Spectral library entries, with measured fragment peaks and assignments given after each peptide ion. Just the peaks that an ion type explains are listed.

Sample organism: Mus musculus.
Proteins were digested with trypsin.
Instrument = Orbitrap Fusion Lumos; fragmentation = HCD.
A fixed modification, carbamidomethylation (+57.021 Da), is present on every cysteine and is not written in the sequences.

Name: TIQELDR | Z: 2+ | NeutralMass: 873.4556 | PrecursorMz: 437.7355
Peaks
(158.092, 24) <y1-NH3>
(175.119, 228) <y1>
(187.144, 1000) <a2>
(197.129, 18) <b2-H2O>
(215.139, 75) <b2>
(229.119, 18) <internal LD>
(230.114, 26) <internal QE-CO>
(240.098, 25) <internal QE-H2O>
(242.150, 12) <internal IQ>
(258.109, 42) <internal QE>
(273.120, 58) <y2-NH3>
(290.146, 78) <y2>
(321.664, 132) <y5-H2O++>
(353.182, 17) <internal IQE-H2O>
(371.193, 19) <internal IQE>
(386.204, 39) <y3-NH3>
(403.230, 169) <y3>
(486.222, 11) <internal QELD>
(514.261, 36) <y4-H2O>
(515.246, 10) <y4-NH3>
(532.271, 231) <y4>
(642.319, 179) <y5-H2O>
(643.303, 279) <y5-NH3>
(660.328, 867) <y5>
(773.411, 40) <y6>
END
Est. probability: 0.90